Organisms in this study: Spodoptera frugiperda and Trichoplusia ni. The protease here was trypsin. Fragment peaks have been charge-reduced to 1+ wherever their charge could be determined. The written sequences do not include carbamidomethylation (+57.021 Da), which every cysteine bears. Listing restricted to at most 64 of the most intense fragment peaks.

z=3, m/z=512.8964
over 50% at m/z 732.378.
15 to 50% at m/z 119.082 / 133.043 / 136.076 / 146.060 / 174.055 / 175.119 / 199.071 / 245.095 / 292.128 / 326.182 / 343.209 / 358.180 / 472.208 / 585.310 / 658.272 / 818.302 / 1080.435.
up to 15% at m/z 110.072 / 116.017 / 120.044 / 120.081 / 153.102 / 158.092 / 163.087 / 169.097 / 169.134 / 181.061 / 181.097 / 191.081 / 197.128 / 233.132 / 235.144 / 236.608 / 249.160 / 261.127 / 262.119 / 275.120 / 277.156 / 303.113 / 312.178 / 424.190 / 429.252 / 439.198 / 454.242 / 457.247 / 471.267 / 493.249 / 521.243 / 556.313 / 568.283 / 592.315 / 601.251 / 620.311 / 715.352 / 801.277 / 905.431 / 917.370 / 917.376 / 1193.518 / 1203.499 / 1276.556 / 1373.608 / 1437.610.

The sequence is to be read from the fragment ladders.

The 3+ precursor at m/z 512.8964 corresponds to a neutral mass of 1535.667 Da.

The y-ion series, read from the C-terminus, with a start of 19.018 (water plus a proton):
y1 175.119: +156.101 = R
y2 312.178: +137.059 = H
y3 472.208: +160.030 = C(+57.02)
y4 601.251: +129.043 = E
y5 658.272: +57.021 = G
y6 818.302: +160.030 = C(+57.02)
y7 917.370: +99.068 = V
y8 1080.435: +163.065 = Y
y9 1193.518: +113.083 = L/I
y11 1437.610: +244.092 = tentatively M(+15.99) + P, order unknown
From the last y ion to the whole peptide (MH+): 99.06 = V

In the b series, reading runs from the N-terminus and begins at a proton (1.007):
b2 197.128: +196.121 = tentatively P + V, order unknown
b4 457.247: +260.119 = tentatively L/I + M(+15.99), or P + Y, order unknown
b5 620.311: +163.064 = Y

b 197.128 plus y 1437.610 differs from the neutral mass plus two protons by 97.06 = P
b 197.128 plus y 1193.518 differs from the neutral mass plus two protons by 147.04 = M(+15.99)

So the match is VPM(+15.99)IYVCGECHR, and its mass works out to 1535.668 Da. Telling L from I takes more than these masses.

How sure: 0.99
Interpreted peaks:
175.119 y1 +R
312.178 y2 +H
472.208 y3 +C
236.608 y3 2+
601.251 y4 +E
658.272 y5 +G
818.302 y6 +C
917.370 y7 +V
1080.435 y8 +Y
1193.518 y9 +I
1437.610 y11 +PM(+15.99)
197.128 b2 +VP
457.247 b4 +M(+15.99)I
620.311 b5 +Y
158.092 y1-NH3
801.277 y6-NH3
1276.556 y10-CH4SO
1373.608 y11-CH4SO
556.313 b5-CH4SO
169.134 a2
429.252 a4
592.315 a5
358.180 internal PM(+15.99)I
424.190 internal M(+15.99)IY
521.243 internal PM(+15.99)IY
110.072 Imm-H
133.043 Imm-C(cam)
136.076 Imm-Y